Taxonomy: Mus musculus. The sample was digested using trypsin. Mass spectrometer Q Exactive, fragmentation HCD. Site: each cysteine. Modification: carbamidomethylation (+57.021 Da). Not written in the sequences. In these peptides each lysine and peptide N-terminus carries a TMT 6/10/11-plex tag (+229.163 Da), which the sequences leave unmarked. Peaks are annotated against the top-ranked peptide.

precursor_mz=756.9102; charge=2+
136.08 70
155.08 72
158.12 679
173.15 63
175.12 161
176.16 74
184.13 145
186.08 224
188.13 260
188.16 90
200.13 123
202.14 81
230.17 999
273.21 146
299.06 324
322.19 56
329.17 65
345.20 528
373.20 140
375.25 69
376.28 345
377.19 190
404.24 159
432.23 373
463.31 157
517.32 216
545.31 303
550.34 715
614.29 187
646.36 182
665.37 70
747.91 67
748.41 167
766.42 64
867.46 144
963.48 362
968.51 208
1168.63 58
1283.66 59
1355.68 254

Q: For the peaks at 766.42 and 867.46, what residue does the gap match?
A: With a residue mass of 101.05, threonine (T) matches the gap of 101.04.

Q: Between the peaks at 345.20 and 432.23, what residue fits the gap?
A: It works out to 87.03, which fits serine (S) (residue mass 87.03).

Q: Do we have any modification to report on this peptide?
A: No reportable modification.

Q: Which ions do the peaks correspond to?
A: y1 +K 376.28, y2 +S 463.31, y3 +S 550.34, y4 +D 665.37, y5 +T 766.42, y6 +T 867.46, y7 +T 968.51, y9 +SL 1168.63, b1 +D 345.20, b2 +S 432.23, b3 +L 545.31, b4 +T 646.36, b7 +TTD 963.48, a2 404.24, a3 517.32, precursor-18^2 747.91, tag ion 230.17

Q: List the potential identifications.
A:
- DSLTTTDSSK (prob. 0.99)

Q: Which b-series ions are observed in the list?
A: b1, b2, b3, b4 and b7.

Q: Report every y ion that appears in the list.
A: y1, y2, y3, y4, y5, y6, y7 and y9.